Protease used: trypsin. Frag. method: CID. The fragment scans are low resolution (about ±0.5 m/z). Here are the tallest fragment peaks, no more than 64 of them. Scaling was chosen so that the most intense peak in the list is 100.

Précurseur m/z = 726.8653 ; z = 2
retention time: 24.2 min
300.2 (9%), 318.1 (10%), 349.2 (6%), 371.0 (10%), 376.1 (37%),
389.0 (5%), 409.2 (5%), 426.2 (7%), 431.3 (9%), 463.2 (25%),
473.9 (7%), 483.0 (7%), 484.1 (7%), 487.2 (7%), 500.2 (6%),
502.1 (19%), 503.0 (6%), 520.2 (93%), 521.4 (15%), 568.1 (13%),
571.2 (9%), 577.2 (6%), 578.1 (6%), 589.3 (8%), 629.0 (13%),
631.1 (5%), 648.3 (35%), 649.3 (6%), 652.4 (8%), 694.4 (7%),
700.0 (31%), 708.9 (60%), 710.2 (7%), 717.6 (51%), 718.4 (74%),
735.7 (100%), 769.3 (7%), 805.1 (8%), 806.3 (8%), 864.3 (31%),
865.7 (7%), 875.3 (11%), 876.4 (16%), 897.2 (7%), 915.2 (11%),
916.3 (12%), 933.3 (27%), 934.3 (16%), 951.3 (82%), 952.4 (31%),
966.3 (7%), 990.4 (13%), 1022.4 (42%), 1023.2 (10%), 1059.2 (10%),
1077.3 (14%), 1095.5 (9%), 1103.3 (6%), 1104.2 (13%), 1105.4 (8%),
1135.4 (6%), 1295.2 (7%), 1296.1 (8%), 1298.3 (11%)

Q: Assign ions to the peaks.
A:
- y1 +K[TMT6plex], 376.1
- y2 +S, 463.2
- y3 +G, 520.2
- y4 +Q, 648.3
- y6 +ES, 864.3
- y7 +S, 951.3
- y8 +A, 1022.4
- y9 +L, 1135.4
- b3 +MGE, 318.1
- b4 +L, 431.3
- b5 +A, 502.1
- b6 +S, 589.3
- b8 +ES, 805.1
- b9 +Q, 933.3
- b10 +G, 990.4
- b11 +S, 1077.3
- b6-H2O, 571.2
- b9-H2O, 915.2
- b9-NH3, 916.3
- p-H2O^2, 717.6
- b5 isotope, 503.0
- y3 isotope, 521.4
- y4 isotope, 649.3
- b9 isotope, 934.3
- y7 isotope, 952.4
- y8 isotope, 1023.2

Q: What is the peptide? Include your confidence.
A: MGELASESQGSK[TMT6plex] - very strong